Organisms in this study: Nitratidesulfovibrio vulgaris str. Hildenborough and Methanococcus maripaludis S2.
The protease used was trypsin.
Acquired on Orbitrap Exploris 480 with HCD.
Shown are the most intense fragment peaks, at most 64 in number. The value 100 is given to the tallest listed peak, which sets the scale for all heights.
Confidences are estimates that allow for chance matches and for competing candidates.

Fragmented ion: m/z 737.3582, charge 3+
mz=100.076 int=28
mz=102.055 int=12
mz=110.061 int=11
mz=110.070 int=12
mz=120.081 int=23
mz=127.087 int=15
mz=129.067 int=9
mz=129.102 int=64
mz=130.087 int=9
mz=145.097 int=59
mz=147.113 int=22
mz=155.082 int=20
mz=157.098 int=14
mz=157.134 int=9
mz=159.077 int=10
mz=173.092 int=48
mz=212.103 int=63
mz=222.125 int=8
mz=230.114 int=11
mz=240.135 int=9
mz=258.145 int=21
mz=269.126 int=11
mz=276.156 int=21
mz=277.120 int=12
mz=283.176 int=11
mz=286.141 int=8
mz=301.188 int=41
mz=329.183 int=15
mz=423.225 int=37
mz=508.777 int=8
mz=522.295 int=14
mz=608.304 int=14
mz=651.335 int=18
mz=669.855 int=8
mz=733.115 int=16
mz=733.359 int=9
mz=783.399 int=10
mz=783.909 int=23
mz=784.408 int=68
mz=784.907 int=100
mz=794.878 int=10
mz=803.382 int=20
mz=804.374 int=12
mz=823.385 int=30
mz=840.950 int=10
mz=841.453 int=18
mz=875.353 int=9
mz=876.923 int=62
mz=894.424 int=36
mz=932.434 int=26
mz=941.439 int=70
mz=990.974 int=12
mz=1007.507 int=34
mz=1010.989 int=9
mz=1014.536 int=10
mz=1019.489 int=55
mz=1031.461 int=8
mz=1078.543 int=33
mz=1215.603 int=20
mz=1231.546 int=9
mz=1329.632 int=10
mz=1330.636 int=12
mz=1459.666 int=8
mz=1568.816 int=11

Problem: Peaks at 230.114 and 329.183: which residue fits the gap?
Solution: Spacing 99.069 -> valine (V), residue mass 99.068.

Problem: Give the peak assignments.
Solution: 147.113 = y1, 276.156 = y2, 423.225 = y3, 522.295 = y4, 651.335 = y5, 823.385 = y7, 894.424 = y8, 1007.507 = y9, 1078.543 = y10, 1215.603 = y11, 608.304 = y11++, 803.382 = y14++, 876.923 = y15++, 941.439 = y16++, 990.974 = y17++, 1019.489 = y18++, 173.092 = b2, 230.114 = b3, 329.183 = b4, 129.102 = y1-H2O, 130.087 = y1-NH3, 258.145 = y2-H2O, 932.434 = y16-H2O++, 155.082 = b2-H2O, 212.103 = b3-H2O, 145.097 = a2, 301.188 = a4, 129.067 = int(AG), 157.098 = int(GV), 159.077 = int(TG), 277.120 = int(EF), 286.141 = int(GVE), 102.055 = immonium E, 110.070 = immonium H, 120.081 = immonium F

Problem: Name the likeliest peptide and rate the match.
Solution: ATGVEFEFNHALAGDEVFEK [secure]

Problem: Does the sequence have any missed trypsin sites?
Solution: There are none.

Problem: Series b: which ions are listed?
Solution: b2, b3 and b4.